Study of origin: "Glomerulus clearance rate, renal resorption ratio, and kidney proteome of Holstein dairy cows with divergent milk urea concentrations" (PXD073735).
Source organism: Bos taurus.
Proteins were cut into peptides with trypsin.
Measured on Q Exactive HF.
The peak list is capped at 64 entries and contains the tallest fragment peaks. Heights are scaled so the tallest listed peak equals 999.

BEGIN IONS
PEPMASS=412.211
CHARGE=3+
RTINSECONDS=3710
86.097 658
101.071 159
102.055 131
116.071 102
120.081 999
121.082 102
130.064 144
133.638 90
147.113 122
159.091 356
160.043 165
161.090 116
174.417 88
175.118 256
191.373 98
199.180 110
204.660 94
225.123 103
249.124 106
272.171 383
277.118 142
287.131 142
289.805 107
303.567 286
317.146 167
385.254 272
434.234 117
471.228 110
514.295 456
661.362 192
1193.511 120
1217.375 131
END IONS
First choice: TSQAWFEIPR
P(correct): 99%
Close rivals: none found
PTMs: none
Calculated monoisotopic mass: 1233.6142 Da
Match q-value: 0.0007
Taxon: Bos taurus
Neutral mass: 1233.611 Da
Peak annotations: y1 (175.118), y2 (272.171), y3 (385.254), y4 (514.295), y5 (661.362), b3 (317.146), a2 (161.090), int FE-CO (249.124), int FE (277.118), int SQA (287.131), imm. L/I (86.097), imm. Q (101.071), imm. E (102.055), imm. F (120.081), imm. W (159.091), imm. F iso1 (121.082)